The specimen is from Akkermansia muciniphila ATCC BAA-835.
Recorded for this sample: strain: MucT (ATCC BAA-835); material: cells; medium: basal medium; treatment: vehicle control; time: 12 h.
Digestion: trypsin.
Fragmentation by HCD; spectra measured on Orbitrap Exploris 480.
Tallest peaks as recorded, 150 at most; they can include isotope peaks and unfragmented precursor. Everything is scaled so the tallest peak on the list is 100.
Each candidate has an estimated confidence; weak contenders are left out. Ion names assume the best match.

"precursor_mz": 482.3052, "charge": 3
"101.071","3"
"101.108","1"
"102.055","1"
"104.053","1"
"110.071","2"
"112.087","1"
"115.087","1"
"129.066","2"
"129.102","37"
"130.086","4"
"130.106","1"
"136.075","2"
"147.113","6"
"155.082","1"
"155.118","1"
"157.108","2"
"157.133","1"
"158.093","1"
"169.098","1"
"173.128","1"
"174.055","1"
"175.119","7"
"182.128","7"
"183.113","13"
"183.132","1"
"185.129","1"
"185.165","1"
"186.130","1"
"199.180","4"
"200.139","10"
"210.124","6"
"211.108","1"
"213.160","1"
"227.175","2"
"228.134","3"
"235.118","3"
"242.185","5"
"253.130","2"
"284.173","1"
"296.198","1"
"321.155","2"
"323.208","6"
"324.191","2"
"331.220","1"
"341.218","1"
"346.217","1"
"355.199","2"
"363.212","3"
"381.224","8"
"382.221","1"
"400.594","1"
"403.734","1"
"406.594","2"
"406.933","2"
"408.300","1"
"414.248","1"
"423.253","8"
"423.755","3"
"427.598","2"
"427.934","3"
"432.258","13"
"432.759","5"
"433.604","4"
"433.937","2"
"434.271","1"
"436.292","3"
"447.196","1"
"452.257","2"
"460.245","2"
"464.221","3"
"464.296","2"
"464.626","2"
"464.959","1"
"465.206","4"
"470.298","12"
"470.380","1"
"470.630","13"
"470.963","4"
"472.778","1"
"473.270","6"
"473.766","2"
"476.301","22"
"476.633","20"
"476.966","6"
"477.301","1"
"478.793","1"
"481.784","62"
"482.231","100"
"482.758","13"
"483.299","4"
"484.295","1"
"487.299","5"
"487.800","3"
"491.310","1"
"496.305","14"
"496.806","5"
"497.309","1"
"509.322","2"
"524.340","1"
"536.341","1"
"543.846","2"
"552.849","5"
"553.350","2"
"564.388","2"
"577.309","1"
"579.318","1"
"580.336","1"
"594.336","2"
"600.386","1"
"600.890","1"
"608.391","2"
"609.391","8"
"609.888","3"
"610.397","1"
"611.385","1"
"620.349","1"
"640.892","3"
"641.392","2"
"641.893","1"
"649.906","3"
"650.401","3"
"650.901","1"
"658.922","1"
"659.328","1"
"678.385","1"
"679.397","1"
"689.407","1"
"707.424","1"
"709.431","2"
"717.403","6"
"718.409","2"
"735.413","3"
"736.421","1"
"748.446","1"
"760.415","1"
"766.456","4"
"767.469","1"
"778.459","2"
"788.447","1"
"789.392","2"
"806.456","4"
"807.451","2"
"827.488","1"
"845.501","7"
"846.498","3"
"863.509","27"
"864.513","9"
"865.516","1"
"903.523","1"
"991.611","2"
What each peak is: [(147.113, "y1 +K"), (284.173, "y2 +H"), (381.224, "y3 +P"), (509.322, "y4 +K"), (608.391, "y5 +V"), (709.431, "y6 +T"), (766.456, "y7 +G"), (863.509, "y8 +P"), (432.258, "y8++"), (991.611, "y9 +K"), (496.305, "y9++"), (552.849, "y10++ +I"), (609.391, "y11++ +I"), (406.594, "y11+++"), (658.922, "y12++ +V"), (228.134, "b2 +QV"), (341.218, "b3 +I"), (649.906, "b12++"), (129.102, "y1-H2O"), (130.086, "y1-NH3"), (363.212, "y3-H2O"), (491.310, "y4-H2O"), (346.217, "y6-H2O++"), (748.446, "y7-H2O"), (845.501, "y8-H2O"), (423.253, "y8-H2O++"), (487.299, "y9-H2O++"), (543.846, "y10-H2O++"), (600.386, "y11-H2O++"), (210.124, "b2-H2O"), (211.108, "b2-NH3"), (323.208, "b3-H2O"), (324.191, "b3-NH3"), (436.292, "b4-H2O"), (564.388, "b5-H2O"), (331.220, "b6-H2O++"), (640.892, "b12-H2O++"), (101.071, "a1"), (200.139, "a2"), (476.301, "parent-H2O+++"), (155.082, "PG internal"), (185.165, "VI-CO internal"), (199.180, "II-CO internal"), (213.160, "VI internal"), (227.175, "II internal"), (235.118, "PH internal"), (242.185, "IK internal"), (355.199, "PGTV internal"), (101.108, "imm K"), (110.071, "imm H"), (130.106, "y1-H2O 13C"), (423.755, "y8-H2O++ 13C"), (432.759, "y8++ 13C"), (476.633, "parent-H2O+++ 13C"), (476.966, "parent-H2O+++ 13C2"), (477.301, "parent-H2O+++ 13C3"), (487.800, "y9-H2O++ 13C"), (496.806, "y9++ 13C"), (497.309, "y9++ 13C2"), (553.350, "y10++ 13C"), (600.890, "y11-H2O++ 13C"), (609.888, "y11++ 13C"), (641.392, "b12-H2O++ 13C"), (641.893, "b12-H2O++ 13C2"), (846.498, "y8-H2O 13C"), (864.513, "y8 13C"), (865.516, "y8 13C2")]
Candidates:
#1 QVIIKPGTVKPHK (near certain, 99%)
Molecular formula: C67H117N19O16
Theoretical neutral mass: 1443.8926 Da
Mass error: +0.8 ppm
Explained intensity: 48%
Bonds covered: 12 of 12
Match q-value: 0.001
From protein: Elongation factor Tu (tuf, B2UQY9)
Position in protein: 291-303
Protein's organism: Akkermansia muciniphila
Order taken from the database: none